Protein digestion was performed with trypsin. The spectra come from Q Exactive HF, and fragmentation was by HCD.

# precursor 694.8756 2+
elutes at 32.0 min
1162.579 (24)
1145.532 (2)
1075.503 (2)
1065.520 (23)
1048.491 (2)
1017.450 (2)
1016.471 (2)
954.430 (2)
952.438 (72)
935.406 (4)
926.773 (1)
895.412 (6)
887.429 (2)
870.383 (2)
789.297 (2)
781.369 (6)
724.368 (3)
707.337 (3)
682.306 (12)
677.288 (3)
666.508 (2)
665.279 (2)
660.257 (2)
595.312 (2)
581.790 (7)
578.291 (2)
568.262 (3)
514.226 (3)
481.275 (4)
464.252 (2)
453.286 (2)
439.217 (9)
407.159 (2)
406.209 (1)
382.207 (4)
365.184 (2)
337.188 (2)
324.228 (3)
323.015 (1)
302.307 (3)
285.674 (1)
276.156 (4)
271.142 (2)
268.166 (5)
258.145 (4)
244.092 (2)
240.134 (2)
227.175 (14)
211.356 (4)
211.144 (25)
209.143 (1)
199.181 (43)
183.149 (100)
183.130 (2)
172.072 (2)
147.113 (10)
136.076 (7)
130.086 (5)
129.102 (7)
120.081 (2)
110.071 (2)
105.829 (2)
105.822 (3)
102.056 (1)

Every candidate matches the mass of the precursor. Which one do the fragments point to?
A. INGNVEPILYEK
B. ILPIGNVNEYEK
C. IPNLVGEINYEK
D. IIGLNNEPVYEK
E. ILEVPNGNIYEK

ILPIGNVNEYEK, option B.

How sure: 0.99
Peak assignments: 183.149 [int. LP-CO] | 952.438 [y8] | 199.181 [a2] | 211.144 [int. LP] | 1162.579 [y10] | 1065.520 [y9] | 227.175 [b2] | 682.306 [y5] | 147.113 [y1] | 439.217 [y3] | 129.102 [y1-H2O] | 136.076 [imm. Y] | 581.790 [y10 2+] | 895.412 [y7] | 781.369 [y6] | 130.086 [y1-NH3] | 268.166 [int. PIG] | 382.207 [int. PIGN] | 276.156 [y2] | 258.145 [y2-H2O] | 935.406 [y8-NH3] | 481.275 [int. PIGNV] | 568.262 [y4] | 324.228 [b3] | 172.072 [int. GN] | 1048.491 [y9-NH3] | 665.279 [y5-NH3] | 407.159 [int. NEY] | 244.092 [int. NE] | 271.142 [int. GNV] | 102.056 [imm. E]